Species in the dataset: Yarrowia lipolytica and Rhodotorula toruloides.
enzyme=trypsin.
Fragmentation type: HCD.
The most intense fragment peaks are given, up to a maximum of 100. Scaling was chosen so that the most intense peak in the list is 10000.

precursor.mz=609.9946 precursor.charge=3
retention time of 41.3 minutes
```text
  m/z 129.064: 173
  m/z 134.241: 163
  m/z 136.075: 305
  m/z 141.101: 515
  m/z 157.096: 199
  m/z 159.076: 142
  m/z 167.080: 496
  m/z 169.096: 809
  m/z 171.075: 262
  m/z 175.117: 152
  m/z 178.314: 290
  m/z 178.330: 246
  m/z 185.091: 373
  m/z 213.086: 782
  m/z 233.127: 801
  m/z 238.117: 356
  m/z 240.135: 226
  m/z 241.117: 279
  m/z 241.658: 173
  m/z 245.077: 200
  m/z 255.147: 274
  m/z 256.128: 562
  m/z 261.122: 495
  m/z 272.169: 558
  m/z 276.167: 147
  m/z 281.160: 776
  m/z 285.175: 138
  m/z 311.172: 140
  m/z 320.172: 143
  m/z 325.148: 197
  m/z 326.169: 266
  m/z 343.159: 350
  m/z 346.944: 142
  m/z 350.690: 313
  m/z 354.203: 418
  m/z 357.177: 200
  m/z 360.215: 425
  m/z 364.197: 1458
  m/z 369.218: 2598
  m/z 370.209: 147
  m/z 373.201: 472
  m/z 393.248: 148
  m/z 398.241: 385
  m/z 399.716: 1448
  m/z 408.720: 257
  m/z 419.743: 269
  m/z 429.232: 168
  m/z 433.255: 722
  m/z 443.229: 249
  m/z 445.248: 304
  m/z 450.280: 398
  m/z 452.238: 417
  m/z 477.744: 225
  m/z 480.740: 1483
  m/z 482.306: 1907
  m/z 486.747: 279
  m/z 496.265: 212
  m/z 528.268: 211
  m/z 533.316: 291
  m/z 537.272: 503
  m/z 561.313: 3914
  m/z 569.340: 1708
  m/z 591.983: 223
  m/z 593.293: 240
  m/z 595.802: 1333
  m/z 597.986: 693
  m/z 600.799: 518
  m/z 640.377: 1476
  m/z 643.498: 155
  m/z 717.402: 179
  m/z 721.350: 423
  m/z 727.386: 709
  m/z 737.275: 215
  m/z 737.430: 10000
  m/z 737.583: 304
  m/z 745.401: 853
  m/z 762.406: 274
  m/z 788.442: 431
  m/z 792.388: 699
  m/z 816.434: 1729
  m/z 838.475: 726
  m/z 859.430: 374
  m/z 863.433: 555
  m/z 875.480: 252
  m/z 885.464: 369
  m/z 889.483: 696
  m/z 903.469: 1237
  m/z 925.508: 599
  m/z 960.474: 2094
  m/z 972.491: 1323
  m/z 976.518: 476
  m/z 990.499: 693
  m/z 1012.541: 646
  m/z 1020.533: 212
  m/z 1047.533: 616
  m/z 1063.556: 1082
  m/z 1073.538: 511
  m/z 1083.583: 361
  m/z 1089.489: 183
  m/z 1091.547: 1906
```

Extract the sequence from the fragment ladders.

In neutral form, the 3+ precursor at m/z 609.9946 has a mass of 1826.962 Da.

y ions, from the C-terminus, starting at water plus a proton (19.018):
y1 175.117: +156.099 = R
y2 272.169: +97.052 = P
y4 482.306: +210.137 = possibly L/I + P (order not shown)
y5 569.340: +87.034 = S
y6 640.377: +71.037 = A
y7 737.430: +97.053 = P
y8 838.475: +101.045 = T
y9 925.508: +87.033 = S
y10 1012.541: +87.033 = S
y11 1083.583: +71.042 = A
From the final y ion to the whole peptide (MH+): 744.39 = an unassigned stretch

Series: b; read from: N-terminus; start: a proton (1.007):
b2 320.172: +319.165 = possibly R + Y (order not shown)
b3 433.255: +113.083 = L/I
b4 561.313: +128.058 = Q
b6 745.401: +184.088 = possibly P + S (order not shown)
b7 816.434: +71.033 = A
b8 903.469: +87.035 = S
b9 990.499: +87.030 = S
b10 1091.547: +101.048 = T

Reading, N- to C-terminus: [319.165 Da]LQ[184.088 Da]ASSTPAS[210.137 Da]PR (unresolved stretches are given as masses). L = Leu or Ile.

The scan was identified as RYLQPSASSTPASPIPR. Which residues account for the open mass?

319.165 = RY (calculated 319.164)
184.088 = PS (calculated 184.085)
210.137 = PI (calculated 210.137)
Peptide mass: 1826.964 Da (calculated).

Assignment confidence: secure
Fragment ions:
immonium Y	136.08
int(PA-CO)	141.10
int(PS-CO)	157.10
int(SA)	159.08
int(PS-H2O)	167.08
int(PA)	169.10
y1	175.12
int(PS)	185.09
int(PSA-H2O)	238.12
y4^2+	241.66
y2-NH3	255.15
int(PSA)	256.13
y2	272.17
y5-H2O^2+	276.17
b4^2+	281.16
y5^2+	285.18
b2	320.17
int(PSAS)	343.16
int(STPA)	357.18
y7-H2O^2+	360.22
b6-H2O^2+	364.20
y7^2+	369.22
b6^2+	373.20
b7-H2O^2+	399.72
b7^2+	408.72
y8^2+	419.74
b3	433.26
b8-H2O^2+	443.23
b8^2+	452.24
y4	482.31
b9-H2O^2+	486.75
a4	533.32
b10-H2O^2+	537.27
b4	561.31
y5	569.34
y6	640.38
a6	717.40
b6-H2O	727.39
y7	737.43
b6	745.40
a7	788.44
b7	816.43
y8	838.48
b8-H2O	885.46
b8	903.47
y9	925.51
b9-H2O	972.49
b9	990.50
y10	1012.54
a10	1063.56
b10-H2O	1073.54
y11	1083.58
b10	1091.55